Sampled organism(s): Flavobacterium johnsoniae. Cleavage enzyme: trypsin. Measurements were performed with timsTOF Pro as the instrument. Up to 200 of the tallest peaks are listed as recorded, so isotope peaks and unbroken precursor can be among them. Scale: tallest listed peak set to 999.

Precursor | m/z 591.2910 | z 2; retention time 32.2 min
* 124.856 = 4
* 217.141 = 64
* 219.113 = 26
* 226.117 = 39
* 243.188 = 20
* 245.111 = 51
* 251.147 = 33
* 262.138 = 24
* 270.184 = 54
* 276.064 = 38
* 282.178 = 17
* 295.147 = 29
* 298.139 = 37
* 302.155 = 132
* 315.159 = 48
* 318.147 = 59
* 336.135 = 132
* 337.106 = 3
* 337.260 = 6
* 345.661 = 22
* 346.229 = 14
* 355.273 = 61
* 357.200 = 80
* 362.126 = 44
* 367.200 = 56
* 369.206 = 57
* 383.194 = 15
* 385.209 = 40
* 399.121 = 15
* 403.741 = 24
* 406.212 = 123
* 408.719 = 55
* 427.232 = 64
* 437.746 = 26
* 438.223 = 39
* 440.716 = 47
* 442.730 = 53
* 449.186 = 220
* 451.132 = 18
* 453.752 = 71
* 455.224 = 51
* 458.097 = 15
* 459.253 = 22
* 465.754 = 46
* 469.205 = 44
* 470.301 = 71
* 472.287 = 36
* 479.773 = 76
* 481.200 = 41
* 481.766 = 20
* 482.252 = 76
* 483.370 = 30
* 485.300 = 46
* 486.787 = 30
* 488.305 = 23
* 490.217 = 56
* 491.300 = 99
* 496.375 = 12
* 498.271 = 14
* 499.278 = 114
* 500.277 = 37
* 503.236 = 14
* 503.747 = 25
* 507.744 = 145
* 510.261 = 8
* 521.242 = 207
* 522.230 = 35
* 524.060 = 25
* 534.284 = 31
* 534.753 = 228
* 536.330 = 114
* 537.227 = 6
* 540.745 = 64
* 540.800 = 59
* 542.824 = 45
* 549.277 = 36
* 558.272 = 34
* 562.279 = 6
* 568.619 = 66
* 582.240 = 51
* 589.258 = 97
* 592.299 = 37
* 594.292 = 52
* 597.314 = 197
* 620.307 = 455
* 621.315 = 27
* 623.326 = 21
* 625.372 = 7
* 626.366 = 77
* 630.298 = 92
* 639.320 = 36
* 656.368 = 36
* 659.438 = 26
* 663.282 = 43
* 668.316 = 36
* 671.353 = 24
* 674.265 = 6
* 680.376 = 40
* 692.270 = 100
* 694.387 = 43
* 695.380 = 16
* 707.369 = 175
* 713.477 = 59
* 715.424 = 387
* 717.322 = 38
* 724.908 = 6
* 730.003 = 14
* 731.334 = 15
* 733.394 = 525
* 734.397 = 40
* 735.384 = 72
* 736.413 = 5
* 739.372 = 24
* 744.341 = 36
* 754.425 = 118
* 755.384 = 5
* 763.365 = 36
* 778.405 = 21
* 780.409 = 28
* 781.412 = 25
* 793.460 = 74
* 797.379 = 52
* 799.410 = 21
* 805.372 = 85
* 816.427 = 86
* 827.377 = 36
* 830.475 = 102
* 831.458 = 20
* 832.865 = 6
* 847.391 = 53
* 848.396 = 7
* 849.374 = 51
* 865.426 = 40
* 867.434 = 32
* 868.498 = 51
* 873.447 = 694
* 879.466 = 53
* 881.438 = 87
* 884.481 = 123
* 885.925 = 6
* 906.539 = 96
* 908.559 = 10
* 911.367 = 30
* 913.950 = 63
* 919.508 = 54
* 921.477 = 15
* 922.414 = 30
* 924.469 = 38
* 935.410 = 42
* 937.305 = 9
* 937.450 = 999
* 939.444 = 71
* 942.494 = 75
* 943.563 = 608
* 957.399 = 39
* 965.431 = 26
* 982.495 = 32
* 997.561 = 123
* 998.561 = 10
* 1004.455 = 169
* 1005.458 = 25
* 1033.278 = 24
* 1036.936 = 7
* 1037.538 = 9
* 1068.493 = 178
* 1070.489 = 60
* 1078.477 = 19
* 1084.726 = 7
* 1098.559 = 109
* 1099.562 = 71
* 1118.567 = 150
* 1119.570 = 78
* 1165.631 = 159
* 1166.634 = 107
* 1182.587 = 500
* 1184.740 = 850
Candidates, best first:
#1 LMGM[+15.9949]LVDC[+57.0215]VK: confident, 99%
Chemical formula: C49H88N12O15S3; Calculated mass: 1180.5654 Da; Precursor error: +1.7 ppm; Intensity explained: 31%; Backbone bonds with an ion: 7 of 9; Neutral mass: 1180.567 Da
What each peak is: 406.212 (y3); 521.242 (y4); 620.307 (y5); 733.394 (y6); 367.200 (y6²⁺); 440.716 (y7²⁺); 937.450 (y8); 1068.493 (y9); 534.753 (y9²⁺); 302.155 (b3); 449.186 (b4); 562.279 (b5); 503.236 (y4-H2O); 816.427 (y7-CH4SO); 408.719 (y7-CH4SO²⁺); 873.447 (y8-CH4SO); 217.141 (a2); 318.147 (int. GM[+15.9949]L); 621.315 (y5 M+1); 734.397 (y6 M+1)